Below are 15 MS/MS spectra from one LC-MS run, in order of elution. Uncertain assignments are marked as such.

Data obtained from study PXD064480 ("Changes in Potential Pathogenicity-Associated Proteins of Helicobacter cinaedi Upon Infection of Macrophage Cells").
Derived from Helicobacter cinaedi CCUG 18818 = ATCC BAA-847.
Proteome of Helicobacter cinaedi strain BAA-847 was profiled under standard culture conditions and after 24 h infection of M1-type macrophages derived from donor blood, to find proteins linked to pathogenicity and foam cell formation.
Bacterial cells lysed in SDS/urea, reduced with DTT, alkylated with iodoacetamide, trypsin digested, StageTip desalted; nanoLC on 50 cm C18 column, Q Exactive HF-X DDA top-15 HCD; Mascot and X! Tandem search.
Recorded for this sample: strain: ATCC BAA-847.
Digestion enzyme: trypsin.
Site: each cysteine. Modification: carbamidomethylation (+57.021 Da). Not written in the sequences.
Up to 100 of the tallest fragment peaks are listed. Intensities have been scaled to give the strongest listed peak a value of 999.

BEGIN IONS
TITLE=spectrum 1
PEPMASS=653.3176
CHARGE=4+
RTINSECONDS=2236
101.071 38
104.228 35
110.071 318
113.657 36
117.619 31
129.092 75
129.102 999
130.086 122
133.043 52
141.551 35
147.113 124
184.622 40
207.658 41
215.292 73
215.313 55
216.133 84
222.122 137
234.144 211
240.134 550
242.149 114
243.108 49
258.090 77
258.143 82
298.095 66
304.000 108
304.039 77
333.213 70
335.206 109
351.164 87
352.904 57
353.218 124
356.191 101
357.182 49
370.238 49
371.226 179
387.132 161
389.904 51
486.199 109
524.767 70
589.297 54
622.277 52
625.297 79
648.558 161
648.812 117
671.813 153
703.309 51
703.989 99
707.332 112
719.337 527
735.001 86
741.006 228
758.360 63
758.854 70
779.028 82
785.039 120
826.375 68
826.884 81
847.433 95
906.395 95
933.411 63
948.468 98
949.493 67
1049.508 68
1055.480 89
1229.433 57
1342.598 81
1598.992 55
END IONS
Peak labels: none
Plausible peptides: none found

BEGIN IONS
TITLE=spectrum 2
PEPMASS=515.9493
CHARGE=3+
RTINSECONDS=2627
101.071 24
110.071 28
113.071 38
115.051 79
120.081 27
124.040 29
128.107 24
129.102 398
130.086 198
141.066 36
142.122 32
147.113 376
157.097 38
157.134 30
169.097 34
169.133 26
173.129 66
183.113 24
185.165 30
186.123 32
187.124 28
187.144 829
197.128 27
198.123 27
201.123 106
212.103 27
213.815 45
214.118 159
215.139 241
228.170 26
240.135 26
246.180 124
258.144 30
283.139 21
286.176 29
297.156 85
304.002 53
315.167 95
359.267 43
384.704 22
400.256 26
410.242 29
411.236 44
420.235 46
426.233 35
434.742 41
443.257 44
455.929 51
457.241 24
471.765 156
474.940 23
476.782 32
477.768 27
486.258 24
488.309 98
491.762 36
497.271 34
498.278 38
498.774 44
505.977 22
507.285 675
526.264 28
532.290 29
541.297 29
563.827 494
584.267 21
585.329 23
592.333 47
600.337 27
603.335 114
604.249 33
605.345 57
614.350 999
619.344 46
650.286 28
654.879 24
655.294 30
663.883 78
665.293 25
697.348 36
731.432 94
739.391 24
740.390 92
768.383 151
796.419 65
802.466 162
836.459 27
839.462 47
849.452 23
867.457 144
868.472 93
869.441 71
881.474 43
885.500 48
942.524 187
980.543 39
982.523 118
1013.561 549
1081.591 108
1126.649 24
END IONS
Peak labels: none
Plausible peptides: no reliable match

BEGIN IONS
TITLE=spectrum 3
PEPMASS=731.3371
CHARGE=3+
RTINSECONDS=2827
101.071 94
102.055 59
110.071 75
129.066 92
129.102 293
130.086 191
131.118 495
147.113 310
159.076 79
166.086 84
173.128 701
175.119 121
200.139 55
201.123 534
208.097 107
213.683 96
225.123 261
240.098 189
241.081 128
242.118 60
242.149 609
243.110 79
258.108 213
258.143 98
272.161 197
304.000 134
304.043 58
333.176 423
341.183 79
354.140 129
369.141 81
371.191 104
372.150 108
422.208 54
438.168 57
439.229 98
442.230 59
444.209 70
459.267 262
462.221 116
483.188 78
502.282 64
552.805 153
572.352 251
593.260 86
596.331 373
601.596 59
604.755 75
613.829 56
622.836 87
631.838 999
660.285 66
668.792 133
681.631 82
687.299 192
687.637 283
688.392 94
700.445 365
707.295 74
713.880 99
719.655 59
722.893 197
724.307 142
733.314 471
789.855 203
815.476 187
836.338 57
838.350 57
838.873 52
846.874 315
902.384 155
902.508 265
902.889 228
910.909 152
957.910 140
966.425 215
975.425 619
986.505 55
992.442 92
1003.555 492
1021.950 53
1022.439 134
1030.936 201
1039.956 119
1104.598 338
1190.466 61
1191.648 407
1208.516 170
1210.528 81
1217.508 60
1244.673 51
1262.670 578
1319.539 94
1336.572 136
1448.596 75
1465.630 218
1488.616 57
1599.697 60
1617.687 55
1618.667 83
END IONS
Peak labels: 147.113 [y1+] | 333.176 [y3+] | 462.221 [y4+] | 593.260 [y5+] | 707.295 [y6+] | 836.338 [y7+] | 992.442 [y8+] | 1208.516 [y10+] | 604.755 [y10++] | 1336.572 [y11+] | 668.792 [y11++] | 1465.630 [y12+] | 733.314 [y12++] | 789.855 [y13++] | 846.874 [y14++] | 910.909 [y15++] | 975.425 [y16++] | 242.149 [b2+] | 371.191 [b3+] | 129.102 [y1-H2O+] | 130.086 [y1-NH3+] | 258.143 [y2-H2O+] | 444.209 [y4-H2O+] | 1319.539 [y11-NH3+] | 660.285 [y11-NH3++] | 1448.596 [y12-NH3+] | 724.307 [y12-H2O++] | 902.384 [y15-NH3++] | 966.425 [y16-H2O++] | 1030.936 [y17-NH3++] | 225.123 [b2-NH3+] | 354.140 [internal EQN-H2O] | 372.150 [internal EQN] | 101.071 [imm Q] | 102.055 [imm E] | 902.889 [y15-NH3++ 13C]
Plausible peptides:
1. IQEQNIEQSERENMEGEK selected as M+1, high
Elemental formula: C87H143N27O37S | Share of listed intensity explained: 38% | Bond coverage: 14 of 17

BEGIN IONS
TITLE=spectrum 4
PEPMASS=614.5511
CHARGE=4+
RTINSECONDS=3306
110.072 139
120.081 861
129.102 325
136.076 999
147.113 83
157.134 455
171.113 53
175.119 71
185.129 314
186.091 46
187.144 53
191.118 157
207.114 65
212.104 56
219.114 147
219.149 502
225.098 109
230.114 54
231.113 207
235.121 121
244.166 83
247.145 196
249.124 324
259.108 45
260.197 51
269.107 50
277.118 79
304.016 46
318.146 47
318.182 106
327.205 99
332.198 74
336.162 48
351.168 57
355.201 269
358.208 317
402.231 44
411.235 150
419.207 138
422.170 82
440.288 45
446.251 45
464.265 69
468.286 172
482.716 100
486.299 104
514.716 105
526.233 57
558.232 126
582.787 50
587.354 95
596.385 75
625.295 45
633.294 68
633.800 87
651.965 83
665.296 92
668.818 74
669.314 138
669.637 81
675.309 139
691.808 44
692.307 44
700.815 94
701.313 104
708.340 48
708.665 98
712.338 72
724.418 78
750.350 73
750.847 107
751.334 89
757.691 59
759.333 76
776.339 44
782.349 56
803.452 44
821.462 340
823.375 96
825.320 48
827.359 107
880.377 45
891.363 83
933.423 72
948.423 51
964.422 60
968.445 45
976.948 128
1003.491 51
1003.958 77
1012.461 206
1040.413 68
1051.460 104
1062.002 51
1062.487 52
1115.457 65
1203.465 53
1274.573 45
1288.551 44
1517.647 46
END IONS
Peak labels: none
Plausible peptides: not identified

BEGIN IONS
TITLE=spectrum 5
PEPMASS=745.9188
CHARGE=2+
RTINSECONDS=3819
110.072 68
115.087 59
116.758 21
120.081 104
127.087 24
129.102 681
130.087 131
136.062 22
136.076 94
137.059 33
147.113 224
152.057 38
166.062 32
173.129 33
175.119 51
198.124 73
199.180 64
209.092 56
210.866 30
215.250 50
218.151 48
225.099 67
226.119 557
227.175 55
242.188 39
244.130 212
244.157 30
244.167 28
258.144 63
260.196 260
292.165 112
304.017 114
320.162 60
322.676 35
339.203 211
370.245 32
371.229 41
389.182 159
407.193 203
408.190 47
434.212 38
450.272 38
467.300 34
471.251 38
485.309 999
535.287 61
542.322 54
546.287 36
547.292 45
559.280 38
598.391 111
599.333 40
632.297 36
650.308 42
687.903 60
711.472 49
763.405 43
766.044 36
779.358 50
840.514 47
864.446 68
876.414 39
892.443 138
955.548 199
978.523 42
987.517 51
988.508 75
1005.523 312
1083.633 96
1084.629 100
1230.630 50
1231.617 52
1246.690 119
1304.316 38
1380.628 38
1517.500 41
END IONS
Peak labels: none
Plausible peptides: no reliable match

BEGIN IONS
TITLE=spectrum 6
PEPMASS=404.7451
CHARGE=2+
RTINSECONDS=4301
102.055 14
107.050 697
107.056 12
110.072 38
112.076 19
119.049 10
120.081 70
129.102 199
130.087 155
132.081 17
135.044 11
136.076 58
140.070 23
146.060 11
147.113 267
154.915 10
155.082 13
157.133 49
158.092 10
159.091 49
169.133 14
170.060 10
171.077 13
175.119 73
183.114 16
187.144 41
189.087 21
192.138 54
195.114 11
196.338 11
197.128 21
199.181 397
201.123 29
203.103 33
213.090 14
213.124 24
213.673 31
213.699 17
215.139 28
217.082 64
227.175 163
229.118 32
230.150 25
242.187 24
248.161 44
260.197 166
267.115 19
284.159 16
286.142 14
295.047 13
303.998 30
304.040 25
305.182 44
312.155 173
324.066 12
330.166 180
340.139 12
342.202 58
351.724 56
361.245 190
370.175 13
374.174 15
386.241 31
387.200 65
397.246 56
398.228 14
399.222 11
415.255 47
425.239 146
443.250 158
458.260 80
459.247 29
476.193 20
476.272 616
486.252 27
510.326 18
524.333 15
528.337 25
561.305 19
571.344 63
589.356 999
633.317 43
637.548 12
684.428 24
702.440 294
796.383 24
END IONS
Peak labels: none
Plausible peptides: no peptide assigned

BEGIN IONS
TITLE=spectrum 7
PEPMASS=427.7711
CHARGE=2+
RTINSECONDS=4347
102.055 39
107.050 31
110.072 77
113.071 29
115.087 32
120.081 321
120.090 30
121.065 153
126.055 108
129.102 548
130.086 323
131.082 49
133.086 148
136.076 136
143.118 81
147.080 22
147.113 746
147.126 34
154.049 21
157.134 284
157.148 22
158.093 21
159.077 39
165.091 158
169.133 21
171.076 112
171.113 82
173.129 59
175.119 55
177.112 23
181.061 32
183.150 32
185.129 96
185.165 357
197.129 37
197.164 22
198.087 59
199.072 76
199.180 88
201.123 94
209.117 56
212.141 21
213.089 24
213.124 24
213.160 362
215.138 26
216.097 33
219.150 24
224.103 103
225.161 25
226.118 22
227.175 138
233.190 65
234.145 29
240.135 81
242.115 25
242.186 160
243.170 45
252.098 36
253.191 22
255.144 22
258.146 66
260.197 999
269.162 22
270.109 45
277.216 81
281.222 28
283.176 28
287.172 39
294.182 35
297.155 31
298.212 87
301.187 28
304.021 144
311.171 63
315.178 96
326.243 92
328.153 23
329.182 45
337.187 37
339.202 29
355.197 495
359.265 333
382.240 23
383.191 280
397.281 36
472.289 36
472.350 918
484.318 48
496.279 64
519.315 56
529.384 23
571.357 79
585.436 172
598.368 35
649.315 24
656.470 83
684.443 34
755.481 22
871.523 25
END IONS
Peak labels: none
Plausible peptides: unidentified

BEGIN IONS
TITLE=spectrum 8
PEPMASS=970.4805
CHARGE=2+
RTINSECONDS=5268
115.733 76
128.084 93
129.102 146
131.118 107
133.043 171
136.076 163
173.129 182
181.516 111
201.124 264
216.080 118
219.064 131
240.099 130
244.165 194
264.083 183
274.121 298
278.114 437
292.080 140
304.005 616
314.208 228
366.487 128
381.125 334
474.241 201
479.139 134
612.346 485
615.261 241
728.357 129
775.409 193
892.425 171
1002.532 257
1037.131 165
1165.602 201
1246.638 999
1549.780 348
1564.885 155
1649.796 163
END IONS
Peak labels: none
Plausible peptides: unassigned

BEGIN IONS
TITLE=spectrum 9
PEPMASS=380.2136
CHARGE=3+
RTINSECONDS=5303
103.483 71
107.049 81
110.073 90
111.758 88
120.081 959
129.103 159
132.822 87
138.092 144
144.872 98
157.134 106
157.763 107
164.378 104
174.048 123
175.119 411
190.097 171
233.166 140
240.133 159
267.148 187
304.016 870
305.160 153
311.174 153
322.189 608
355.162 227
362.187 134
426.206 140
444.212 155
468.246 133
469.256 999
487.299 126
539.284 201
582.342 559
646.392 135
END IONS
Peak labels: 175.119 [y1+] | 322.189 [y2+] | 469.256 [y3+] | 582.342 [y4+] | 305.160 [y2-NH3+] | 240.133 [b2-H2O+] | 355.162 [b3-H2O+] | 468.246 [b4-H2O+] | 539.284 [b5-H2O+] | 120.081 [imm F]
Plausible peptides:
1. EKDLALFFR, high
Elemental formula: C54H83N13O14 | Share of listed intensity explained: 56% | Bond coverage: 4 of 8 | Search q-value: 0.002 | Organism: Helicobacter cinaedi

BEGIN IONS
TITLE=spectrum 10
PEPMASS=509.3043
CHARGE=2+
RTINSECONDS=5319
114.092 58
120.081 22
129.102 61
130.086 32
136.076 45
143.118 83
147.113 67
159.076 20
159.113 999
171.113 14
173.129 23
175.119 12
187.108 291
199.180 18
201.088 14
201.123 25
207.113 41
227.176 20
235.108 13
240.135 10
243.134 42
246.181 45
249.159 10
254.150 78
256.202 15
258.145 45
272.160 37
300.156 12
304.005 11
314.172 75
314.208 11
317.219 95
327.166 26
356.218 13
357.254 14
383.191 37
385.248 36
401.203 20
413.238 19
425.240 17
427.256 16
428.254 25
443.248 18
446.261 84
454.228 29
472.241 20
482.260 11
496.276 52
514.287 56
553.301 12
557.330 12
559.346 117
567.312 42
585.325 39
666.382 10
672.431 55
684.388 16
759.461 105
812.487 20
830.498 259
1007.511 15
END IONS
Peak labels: 147.113 [y1+] | 246.181 [y2+] | 317.219 [y3+] | 446.261 [y4+] | 559.346 [y5+] | 672.431 [y6+] | 759.461 [y7+] | 830.498 [y8+] | 187.108 [b2+] | 258.145 [b3+] | 129.102 [y1-H2O+] | 130.086 [y1-NH3+] | 428.254 [y4-H2O+] | 812.487 [y8-H2O+] | 240.135 [b3-H2O+] | 327.166 [b4-H2O+] | 159.113 [a2+] | 143.118 [internal VA-CO] | 159.076 [internal AS] | 171.113 [internal VA] | 173.129 [internal SI-CO] | 199.180 [internal II-CO] | 201.088 [internal EA] | 201.123 [internal SI] | 227.176 [internal II] | 243.134 [internal IE] | 254.150 [internal ASI-H2O] | 272.160 [internal ASI] | 300.156 [internal EAV] | 314.172 [internal IEA] | 314.208 [internal SII] | 356.218 [internal IIE] | 413.238 [internal IEAV] | 427.256 [internal IIEA] | 443.248 [internal SIIE]
Plausible peptides:
1. SVASIIEAVK selected as M+1, high
Elemental formula: C45H81N11O15 | Share of listed intensity explained: 81% | Bond coverage: 8 of 9

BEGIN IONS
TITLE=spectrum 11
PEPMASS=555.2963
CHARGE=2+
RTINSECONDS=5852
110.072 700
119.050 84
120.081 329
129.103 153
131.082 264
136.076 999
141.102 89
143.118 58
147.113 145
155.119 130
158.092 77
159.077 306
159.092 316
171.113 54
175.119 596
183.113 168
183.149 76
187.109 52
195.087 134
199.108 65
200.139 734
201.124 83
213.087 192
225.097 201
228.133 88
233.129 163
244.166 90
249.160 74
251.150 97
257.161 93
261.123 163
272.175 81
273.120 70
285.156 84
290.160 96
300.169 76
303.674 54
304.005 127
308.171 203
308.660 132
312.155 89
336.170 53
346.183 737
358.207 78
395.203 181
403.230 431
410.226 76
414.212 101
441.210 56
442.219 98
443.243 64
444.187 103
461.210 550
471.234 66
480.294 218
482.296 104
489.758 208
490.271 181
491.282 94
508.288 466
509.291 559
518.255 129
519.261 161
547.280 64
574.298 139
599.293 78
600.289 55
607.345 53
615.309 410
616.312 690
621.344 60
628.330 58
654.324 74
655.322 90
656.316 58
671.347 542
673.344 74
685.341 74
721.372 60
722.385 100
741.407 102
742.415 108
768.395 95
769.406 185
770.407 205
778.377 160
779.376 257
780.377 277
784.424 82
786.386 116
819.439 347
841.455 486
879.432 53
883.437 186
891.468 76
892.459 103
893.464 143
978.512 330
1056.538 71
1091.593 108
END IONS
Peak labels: none
Plausible peptides: unidentified

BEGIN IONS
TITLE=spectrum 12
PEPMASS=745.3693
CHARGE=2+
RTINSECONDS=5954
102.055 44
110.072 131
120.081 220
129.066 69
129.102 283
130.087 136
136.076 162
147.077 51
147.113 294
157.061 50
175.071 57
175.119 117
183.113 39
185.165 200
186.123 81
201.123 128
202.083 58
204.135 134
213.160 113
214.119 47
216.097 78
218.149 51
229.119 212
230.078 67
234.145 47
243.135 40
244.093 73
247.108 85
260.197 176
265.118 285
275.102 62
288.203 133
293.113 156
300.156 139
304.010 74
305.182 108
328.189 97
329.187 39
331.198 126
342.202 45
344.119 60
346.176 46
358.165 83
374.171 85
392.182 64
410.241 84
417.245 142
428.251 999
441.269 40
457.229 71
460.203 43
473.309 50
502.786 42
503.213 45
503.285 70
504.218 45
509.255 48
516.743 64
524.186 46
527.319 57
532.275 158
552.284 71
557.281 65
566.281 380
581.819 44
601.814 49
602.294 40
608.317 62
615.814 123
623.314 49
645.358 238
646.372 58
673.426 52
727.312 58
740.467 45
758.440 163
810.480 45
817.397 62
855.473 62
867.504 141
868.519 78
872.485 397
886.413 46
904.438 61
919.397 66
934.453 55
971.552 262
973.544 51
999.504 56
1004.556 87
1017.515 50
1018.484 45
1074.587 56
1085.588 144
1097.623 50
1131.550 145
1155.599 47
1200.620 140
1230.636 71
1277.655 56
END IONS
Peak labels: none
Plausible peptides: no confident match
A peptide near this m/z would explain some peaks: EYVEVEVLVPPSK (2+, m/z 744.41): 147.113 [y1+] | 234.145 [y2+] | 293.113 [b2+] | 331.198 [y3+] | 392.182 [b3+] | 428.251 [y4+] | 527.319 [y5+] | 868.519 [y8+]

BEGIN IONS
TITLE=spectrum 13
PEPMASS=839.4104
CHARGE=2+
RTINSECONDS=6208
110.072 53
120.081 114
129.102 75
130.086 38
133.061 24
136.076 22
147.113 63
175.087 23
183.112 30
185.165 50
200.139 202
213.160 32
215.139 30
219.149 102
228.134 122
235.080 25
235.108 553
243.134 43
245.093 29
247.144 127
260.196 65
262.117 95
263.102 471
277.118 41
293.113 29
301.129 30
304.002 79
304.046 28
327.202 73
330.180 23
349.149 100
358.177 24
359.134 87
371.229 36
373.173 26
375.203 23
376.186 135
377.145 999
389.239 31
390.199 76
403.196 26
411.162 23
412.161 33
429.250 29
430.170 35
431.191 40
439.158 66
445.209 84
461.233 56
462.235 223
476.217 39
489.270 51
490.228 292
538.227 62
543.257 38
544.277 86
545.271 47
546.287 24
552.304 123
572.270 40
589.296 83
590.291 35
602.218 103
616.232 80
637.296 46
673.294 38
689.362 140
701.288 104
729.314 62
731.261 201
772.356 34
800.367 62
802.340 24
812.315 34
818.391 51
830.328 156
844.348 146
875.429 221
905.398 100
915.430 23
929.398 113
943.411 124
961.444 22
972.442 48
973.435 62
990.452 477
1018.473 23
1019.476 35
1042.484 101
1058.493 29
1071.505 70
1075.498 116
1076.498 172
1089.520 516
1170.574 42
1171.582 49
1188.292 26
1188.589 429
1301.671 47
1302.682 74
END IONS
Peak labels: none
Plausible peptides: no reliable match

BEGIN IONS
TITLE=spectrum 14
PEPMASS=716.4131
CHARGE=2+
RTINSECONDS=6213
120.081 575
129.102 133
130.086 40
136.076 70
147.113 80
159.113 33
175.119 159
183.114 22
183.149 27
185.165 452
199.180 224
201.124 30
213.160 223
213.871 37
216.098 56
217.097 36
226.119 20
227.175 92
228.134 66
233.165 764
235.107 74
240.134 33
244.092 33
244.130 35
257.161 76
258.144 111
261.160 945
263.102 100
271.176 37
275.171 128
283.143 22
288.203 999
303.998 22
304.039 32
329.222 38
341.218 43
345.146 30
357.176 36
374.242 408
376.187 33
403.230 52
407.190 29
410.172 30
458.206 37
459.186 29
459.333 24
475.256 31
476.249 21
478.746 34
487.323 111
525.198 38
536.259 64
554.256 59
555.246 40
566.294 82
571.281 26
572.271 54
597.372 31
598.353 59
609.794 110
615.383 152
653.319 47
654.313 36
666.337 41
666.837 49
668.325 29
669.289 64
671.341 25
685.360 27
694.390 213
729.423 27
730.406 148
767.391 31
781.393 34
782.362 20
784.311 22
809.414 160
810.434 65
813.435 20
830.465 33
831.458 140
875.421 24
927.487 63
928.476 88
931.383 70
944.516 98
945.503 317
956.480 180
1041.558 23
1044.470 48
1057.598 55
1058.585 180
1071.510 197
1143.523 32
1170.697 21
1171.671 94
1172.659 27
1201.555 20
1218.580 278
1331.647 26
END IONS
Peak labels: none
Plausible peptides: no reliable match
A peptide near this m/z would explain some peaks: VLFDFDKYDIR (2+, m/z 715.87): 175.119 [y1+] | 213.160 [b2+] | 288.203 [y2+] | 403.230 [y3+] | 475.256 [b4+] | 566.294 [y4+] | 694.390 [y5+] | 809.414 [y6+] | 956.480 [y7+] | 1071.510 [y8+] | 1218.580 [y9+]

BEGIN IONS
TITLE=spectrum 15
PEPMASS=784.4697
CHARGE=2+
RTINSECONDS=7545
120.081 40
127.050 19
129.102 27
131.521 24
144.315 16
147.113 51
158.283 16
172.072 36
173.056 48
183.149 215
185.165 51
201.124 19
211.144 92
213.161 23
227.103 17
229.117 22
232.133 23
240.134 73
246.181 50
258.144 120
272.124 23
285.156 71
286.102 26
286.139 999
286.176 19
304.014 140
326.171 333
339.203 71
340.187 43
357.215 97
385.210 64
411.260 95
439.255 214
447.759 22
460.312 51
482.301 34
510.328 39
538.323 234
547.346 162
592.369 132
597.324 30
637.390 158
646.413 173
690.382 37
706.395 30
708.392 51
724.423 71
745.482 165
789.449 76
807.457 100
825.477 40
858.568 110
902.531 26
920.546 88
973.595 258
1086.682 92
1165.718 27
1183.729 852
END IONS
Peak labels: none
Plausible peptides: not identified